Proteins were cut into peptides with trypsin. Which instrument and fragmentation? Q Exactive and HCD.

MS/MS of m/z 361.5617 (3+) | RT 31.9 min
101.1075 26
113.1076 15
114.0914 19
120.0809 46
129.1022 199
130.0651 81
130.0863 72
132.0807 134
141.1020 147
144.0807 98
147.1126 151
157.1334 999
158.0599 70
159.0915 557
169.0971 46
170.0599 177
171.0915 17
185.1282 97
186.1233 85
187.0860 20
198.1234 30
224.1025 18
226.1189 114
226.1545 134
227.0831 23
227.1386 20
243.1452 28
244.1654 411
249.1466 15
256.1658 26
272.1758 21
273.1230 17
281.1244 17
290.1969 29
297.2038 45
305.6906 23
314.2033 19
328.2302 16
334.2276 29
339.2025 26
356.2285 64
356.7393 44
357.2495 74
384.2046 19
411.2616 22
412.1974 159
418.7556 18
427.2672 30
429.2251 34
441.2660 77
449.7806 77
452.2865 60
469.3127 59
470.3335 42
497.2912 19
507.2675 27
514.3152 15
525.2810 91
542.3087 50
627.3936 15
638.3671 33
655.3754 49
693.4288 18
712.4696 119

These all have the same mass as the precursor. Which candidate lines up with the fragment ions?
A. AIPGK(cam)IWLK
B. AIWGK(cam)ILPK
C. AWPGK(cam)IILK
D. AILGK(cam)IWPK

B; AIWGK(cam)ILPK. The number of matched b and y ions is 4 for A, 9 for B, 2 for C and 4 for D.

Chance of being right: 0.90
What each peak is: 101.1075: Imm-K, 129.1022: y1-H2O, 130.0863: y1-NH3, 147.1126: y1, 157.1334: a2, 159.0915: Imm-W, 185.1282: b2, 226.1545: y2-H2O, 227.1386: y2-NH3, 243.1452: int(GK(cam)), 244.1654: y2, 328.2302: y5++, 356.2285: int(GK(cam)I), 356.7393: y6++, 357.2495: y3, 429.2251: int(WGK(cam)), 441.2660: y7-NH3++, 449.7806: y7++, 469.3127: int(GK(cam)IL), 470.3335: y4, 542.3087: int(IWGK(cam)), 712.4696: y6